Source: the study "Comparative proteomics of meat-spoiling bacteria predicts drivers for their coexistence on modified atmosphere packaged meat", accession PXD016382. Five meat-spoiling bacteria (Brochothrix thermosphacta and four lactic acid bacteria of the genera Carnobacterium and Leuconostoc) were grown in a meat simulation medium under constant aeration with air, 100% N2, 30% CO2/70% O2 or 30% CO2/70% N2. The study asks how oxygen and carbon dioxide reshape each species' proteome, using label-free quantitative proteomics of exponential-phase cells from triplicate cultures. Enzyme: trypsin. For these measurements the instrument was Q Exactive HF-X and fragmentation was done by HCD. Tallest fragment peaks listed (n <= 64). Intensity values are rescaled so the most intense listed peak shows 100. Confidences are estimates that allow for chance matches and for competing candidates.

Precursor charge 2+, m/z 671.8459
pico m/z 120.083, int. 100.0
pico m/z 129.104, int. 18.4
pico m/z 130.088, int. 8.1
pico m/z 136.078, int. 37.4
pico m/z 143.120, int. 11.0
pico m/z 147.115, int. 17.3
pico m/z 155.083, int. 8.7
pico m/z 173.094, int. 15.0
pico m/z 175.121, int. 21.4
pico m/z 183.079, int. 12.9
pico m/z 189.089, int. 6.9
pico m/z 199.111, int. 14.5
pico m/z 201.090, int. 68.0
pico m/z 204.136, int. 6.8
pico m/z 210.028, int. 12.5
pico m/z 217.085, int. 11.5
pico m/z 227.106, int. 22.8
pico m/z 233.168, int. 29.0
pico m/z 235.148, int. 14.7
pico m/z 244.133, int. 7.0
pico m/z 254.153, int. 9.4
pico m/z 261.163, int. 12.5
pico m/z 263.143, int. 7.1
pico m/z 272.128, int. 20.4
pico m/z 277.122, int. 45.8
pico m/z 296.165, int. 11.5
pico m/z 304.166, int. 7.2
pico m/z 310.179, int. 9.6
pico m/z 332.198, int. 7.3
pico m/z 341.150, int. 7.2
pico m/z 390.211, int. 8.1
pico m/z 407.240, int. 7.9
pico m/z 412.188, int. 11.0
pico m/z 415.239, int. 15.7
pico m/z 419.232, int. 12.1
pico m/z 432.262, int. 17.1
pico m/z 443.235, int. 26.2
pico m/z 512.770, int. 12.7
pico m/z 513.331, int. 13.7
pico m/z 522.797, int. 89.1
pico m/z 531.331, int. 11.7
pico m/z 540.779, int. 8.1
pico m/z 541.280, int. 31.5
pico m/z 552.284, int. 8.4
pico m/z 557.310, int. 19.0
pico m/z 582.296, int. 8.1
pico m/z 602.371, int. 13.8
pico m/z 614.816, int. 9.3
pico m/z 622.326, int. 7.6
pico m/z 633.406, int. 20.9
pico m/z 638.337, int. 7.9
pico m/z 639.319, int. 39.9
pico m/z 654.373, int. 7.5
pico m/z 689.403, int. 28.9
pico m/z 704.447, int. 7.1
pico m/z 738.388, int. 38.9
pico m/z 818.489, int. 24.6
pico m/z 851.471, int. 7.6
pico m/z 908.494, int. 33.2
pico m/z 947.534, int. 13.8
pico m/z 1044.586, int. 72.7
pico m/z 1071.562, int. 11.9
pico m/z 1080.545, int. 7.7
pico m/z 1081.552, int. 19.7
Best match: GDVYGIVGYSGAGK (99%)
Formula: C60H91N15O20
Theoretical neutral mass: 1341.6565 Da
Backbone bonds with an ion: 10 of 13
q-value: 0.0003
Observed mass: 1341.677 Da
Marked peaks:
pico m/z 120.083, int. 100.0 <unknown>
pico m/z 129.104, int. 18.4 <y1-H2O>
pico m/z 130.088, int. 8.1 <y1-NH3>
pico m/z 136.078, int. 37.4 <imm. Y>
pico m/z 143.120, int. 11.0 <unknown>
pico m/z 147.115, int. 17.3 <y1>
pico m/z 155.083, int. 8.7 <unknown>
pico m/z 173.094, int. 15.0 <unknown>
pico m/z 175.121, int. 21.4 <unknown>
pico m/z 183.079, int. 12.9 <unknown>
pico m/z 189.089, int. 6.9 <unknown>
pico m/z 199.111, int. 14.5 <unknown>
pico m/z 201.090, int. 68.0 <unknown>
pico m/z 204.136, int. 6.8 <y2>
pico m/z 210.028, int. 12.5 <unknown>
pico m/z 217.085, int. 11.5 <unknown>
pico m/z 227.106, int. 22.8 <unknown>
pico m/z 233.168, int. 29.0 <unknown>
pico m/z 235.148, int. 14.7 <unknown>
pico m/z 244.133, int. 7.0 <a3>
pico m/z 254.153, int. 9.4 <unknown>
pico m/z 261.163, int. 12.5 <unknown>
pico m/z 263.143, int. 7.1 <unknown>
pico m/z 272.128, int. 20.4 <b3>
pico m/z 277.122, int. 45.8 <unknown>
pico m/z 296.165, int. 11.5 <unknown>
pico m/z 304.166, int. 7.2 <unknown>
pico m/z 310.179, int. 9.6 <unknown>
pico m/z 332.198, int. 7.3 <y4>
pico m/z 341.150, int. 7.2 <unknown>
pico m/z 390.211, int. 8.1 <unknown>
pico m/z 407.240, int. 7.9 <unknown>
pico m/z 412.188, int. 11.0 <unknown>
pico m/z 415.239, int. 15.7 <unknown>
pico m/z 419.232, int. 12.1 <y5>
pico m/z 432.262, int. 17.1 <unknown>
pico m/z 443.235, int. 26.2 <unknown>
pico m/z 512.770, int. 12.7 <unknown>
pico m/z 513.331, int. 13.7 <unknown>
pico m/z 522.797, int. 89.1 <unknown>
pico m/z 531.331, int. 11.7 <unknown>
pico m/z 540.779, int. 8.1 <unknown>
pico m/z 541.280, int. 31.5 <unknown>
pico m/z 552.284, int. 8.4 <unknown>
pico m/z 557.310, int. 19.0 <unknown>
pico m/z 582.296, int. 8.1 <y6>
pico m/z 602.371, int. 13.8 <unknown>
pico m/z 614.816, int. 9.3 <unknown>
pico m/z 622.326, int. 7.6 <unknown>
pico m/z 633.406, int. 20.9 <unknown>
pico m/z 638.337, int. 7.9 <unknown>
pico m/z 639.319, int. 39.9 <y7>
pico m/z 654.373, int. 7.5 <unknown>
pico m/z 689.403, int. 28.9 <unknown>
pico m/z 704.447, int. 7.1 <unknown>
pico m/z 738.388, int. 38.9 <y8>
pico m/z 818.489, int. 24.6 <unknown>
pico m/z 851.471, int. 7.6 <y9>
pico m/z 908.494, int. 33.2 <y10>
pico m/z 947.534, int. 13.8 <unknown>
pico m/z 1044.586, int. 72.7 <unknown>
pico m/z 1071.562, int. 11.9 <y11>
pico m/z 1080.545, int. 7.7 <unknown>
pico m/z 1081.552, int. 19.7 <unknown>
Probably co-isolated: EAVPENAPILYK (2+, m/z 672.38): 201.090 (b2), 310.179 (y2), 633.406 (y5), 704.447 (y6), 818.489 (y7), 947.534 (y8), 1044.586 (y9)